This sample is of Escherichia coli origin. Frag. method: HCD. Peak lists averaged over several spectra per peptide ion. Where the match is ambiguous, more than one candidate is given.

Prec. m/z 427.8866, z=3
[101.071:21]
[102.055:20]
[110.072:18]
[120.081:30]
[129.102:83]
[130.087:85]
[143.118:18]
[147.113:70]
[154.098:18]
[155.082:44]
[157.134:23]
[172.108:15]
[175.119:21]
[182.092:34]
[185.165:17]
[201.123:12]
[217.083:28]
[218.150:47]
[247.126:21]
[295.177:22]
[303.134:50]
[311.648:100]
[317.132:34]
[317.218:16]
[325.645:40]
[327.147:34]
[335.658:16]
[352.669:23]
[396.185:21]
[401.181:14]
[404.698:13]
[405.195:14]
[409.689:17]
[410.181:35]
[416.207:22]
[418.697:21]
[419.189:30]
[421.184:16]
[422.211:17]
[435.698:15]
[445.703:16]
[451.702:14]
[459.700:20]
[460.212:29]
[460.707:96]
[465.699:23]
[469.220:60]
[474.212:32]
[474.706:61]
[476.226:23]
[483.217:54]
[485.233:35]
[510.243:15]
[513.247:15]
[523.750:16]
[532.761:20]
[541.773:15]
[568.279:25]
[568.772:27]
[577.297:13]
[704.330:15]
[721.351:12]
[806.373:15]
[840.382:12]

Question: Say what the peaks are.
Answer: 101.071 (a1) | 102.055 (E immonium) | 129.102 (y1-H2O) | 130.087 (y1-NH3) | 147.113 (y1) | 172.108 (a2) | 182.092 (b2-H2O) | 201.123 (y2-NH3) | 218.150 (y2) | 295.177 (b3-H2O) | 317.218 (y3) | 422.211 (prec-NH3 3+) | 435.698 (y8 2+) | 476.226 (y9-H2O 2+) | 485.233 (y9 2+) | 532.761 (y10-H2O 2+) | 541.773 (y10 2+) | 568.279 (y11-H2O 2+) | 568.772 (y11-NH3 2+) | 577.297 (y11 2+)

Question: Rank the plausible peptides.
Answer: QAIVAEVSEVAK with a potassium ion in place of a proton (+37.956 Da) (unlocalised), 0.99

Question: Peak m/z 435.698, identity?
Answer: For m/z 435.698, the assignment is y8 2+: the last 8 residues (AEVSEVAK), charge 2+.